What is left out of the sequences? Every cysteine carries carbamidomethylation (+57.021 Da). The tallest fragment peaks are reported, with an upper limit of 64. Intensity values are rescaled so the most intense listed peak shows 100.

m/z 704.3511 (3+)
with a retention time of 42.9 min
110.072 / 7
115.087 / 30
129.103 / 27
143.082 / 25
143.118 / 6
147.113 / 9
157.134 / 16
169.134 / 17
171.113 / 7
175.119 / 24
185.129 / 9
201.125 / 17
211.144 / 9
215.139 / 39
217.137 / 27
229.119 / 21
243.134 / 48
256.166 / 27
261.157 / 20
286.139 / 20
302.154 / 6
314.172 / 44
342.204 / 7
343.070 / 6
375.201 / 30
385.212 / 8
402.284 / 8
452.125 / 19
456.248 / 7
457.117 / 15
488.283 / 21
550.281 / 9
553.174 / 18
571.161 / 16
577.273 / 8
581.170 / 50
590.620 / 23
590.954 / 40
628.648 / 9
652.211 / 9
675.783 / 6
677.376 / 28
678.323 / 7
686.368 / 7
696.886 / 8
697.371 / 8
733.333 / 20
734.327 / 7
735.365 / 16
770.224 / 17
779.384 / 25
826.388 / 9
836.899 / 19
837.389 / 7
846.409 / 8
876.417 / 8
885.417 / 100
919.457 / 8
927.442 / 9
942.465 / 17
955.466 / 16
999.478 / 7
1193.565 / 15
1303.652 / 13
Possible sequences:
- LDLPDGGHLTHGYMSDVKR - very high
Modified residues: none
Precursor mass error: +2.3 ppm
Intensity explained: 30%
Bonds covered: 9 of 18
Source protein: Serine hydroxymethyltransferase, mitochondrial (SHMT2, P34897)
Residues: 164-182
Taxon: Homo sapiens
Fragment matches:
175.119: y1
402.284: y3
955.466: y8
1193.565: y10
779.384: y14++
836.899: y15++
885.417: y16++
590.620: y16+++
999.478: y18++
229.119: b2
342.204: b3
876.417: y16-H2O++
201.125: a2
577.273: internal PDGGHL
110.072: H immonium
590.954: y16+++ iso1

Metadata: The sample was taken from Homo sapiens. Fragmentation type: HCD.